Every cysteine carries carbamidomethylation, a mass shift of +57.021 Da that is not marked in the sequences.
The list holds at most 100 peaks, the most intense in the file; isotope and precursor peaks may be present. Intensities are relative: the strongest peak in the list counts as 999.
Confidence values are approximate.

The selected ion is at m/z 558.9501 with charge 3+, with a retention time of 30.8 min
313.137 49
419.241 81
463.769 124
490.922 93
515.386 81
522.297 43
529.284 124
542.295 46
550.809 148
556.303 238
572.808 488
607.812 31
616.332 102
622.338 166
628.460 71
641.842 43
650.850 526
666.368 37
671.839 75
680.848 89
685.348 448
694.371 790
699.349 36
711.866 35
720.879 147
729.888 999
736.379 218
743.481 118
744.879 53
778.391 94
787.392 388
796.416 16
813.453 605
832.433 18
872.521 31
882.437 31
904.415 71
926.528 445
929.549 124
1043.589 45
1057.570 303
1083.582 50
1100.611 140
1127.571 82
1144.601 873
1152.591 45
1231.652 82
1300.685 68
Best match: TDASGVSMLKEHLMR
ID confidence: confident
Runners-up: -
Theoretical neutral mass: 1673.8229 Da
Backbone bonds with an ion: 12 of 14
Taxon: Arabidopsis thaliana
Precursor neutral mass: 1673.828 Da
Stretches of unproven order: L13-R15
Assignments:
ion	m/z
y3	419.241
y7++	463.769
y8++	529.284
y4	556.303
y9++	572.808
y10++	622.338
y11-H2O++	641.842
y11++	650.850
y5	685.348
y12++	694.371
y13-H2O++	720.879
y13++	729.888
y14-H2O++	778.391
y14++	787.392
y6-NH3	796.416
y6	813.453
y7	926.528
y8	1057.570
y9-NH3	1127.571
y9	1144.601
y11	1300.685
Probable second peptide in the scan: ALQEMGNGEDLLVKR (3+, m/z 558.30): y6 743.481, y7 872.521, y8 929.549, y9 1043.589, y10 1100.611, y11 1231.652

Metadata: Sample from Arabidopsis thaliana. Experimental condition: strain: Col-0; time: 2.5 weeks growth; medium: soil, 16 hour photoperiod. Digestion protease: trypsin. Instrument of acquisition: Q Exactive.